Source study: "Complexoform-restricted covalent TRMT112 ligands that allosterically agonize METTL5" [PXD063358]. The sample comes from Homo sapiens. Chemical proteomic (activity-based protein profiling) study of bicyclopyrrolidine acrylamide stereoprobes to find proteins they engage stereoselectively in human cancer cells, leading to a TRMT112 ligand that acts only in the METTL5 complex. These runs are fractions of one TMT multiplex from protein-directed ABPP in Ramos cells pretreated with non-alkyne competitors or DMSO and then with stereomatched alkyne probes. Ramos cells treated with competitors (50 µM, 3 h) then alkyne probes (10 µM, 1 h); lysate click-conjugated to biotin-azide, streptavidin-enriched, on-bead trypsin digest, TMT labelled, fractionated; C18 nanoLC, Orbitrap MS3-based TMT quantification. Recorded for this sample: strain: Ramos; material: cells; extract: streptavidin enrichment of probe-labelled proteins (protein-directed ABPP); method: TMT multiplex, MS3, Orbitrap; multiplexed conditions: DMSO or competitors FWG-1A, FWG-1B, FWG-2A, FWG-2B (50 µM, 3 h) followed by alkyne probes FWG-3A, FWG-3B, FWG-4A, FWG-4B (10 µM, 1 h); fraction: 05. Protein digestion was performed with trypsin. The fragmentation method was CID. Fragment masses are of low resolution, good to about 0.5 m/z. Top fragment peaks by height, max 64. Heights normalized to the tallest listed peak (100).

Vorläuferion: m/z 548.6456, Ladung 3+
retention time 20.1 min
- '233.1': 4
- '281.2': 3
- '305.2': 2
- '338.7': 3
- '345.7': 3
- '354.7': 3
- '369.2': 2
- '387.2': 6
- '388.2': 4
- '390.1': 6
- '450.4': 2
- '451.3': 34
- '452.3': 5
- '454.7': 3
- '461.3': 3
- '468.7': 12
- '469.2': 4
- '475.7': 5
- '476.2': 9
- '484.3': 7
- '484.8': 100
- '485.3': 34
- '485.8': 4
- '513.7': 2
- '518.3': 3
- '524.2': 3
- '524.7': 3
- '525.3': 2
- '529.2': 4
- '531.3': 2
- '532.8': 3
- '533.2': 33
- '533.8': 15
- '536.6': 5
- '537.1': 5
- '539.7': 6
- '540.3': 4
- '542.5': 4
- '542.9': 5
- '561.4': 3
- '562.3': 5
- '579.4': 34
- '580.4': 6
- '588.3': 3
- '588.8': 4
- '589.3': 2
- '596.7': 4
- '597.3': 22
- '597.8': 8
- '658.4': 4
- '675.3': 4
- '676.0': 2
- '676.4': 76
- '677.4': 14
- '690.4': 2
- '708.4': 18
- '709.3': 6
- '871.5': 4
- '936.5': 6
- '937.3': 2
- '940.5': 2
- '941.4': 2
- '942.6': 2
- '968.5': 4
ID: DK[+304.2071]QPYEQK[+304.2071]
Posterior probability: 99%
Elemental formula: C61[13C]14H120N14[15N]4O22
Monoisotopic mass: 1642.9176 Da
Mass error: -1.6 ppm
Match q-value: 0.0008
Protein match: High mobility group protein B2 (HMGB2, P26583)
Location: 140-147
Taxon: Homo sapiens
Neutral mass: 1642.915 Da
Stretches of unproven order: D1-Q3
Assigned peaks:
- '233.1': 4 [?]
- '281.2': 3 [?]
- '305.2': 2 [?]
- '338.7': 3 [?]
- '345.7': 3 [?]
- '354.7': 3 [?]
- '369.2': 2 [?]
- '387.2': 6 [b4²⁺]
- '388.2': 4 [?]
- '390.1': 6 [?]
- '450.4': 2 [?]
- '451.3': 34 [y1]
- '452.3': 5 [y1+i]
- '454.7': 3 [?]
- '461.3': 3 [?]
- '468.7': 12 [b5²⁺]
- '469.2': 4 [?]
- '475.7': 5 [?]
- '476.2': 9 [y5-NH3²⁺ or y5-H2O²⁺]
- '484.3': 7 [?]
- '484.8': 100 [y5²⁺]
- '485.3': 34 [?]
- '485.8': 4 [?]
- '513.7': 2 [?]
- '518.3': 3 [?]
- '524.2': 3 [?]
- '524.7': 3 [?]
- '525.3': 2 [?]
- '529.2': 4 [?]
- '531.3': 2 [b2-NH3]
- '532.8': 3 [?]
- '533.2': 33 [b6²⁺]
- '533.8': 15 [?]
- '536.6': 5 [?]
- '537.1': 5 [?]
- '539.7': 6 [?]
- '540.3': 4 [?]
- '542.5': 4 [?]
- '542.9': 5 [?]
- '561.4': 3 [y2-H2O]
- '562.3': 5 [y2-NH3]
- '579.4': 34 [y2]
- '580.4': 6 [y2+i]
- '588.3': 3 [?]
- '588.8': 4 [?]
- '589.3': 2 [?]
- '596.7': 4 [?]
- '597.3': 22 [b7²⁺]
- '597.8': 8 [?]
- '658.4': 4 [b3-H2O]
- '675.3': 4 [?]
- '676.0': 2 [?]
- '676.4': 76 [b3]
- '677.4': 14 [b3+i]
- '690.4': 2 [y3-H2O]
- '708.4': 18 [y3]
- '709.3': 6 [y3+i]
- '871.5': 4 [y4]
- '936.5': 6 [b5]
- '937.3': 2 [b5+i]
- '940.5': 2 [?]
- '941.4': 2 [?]
- '942.6': 2 [?]
- '968.5': 4 [y5]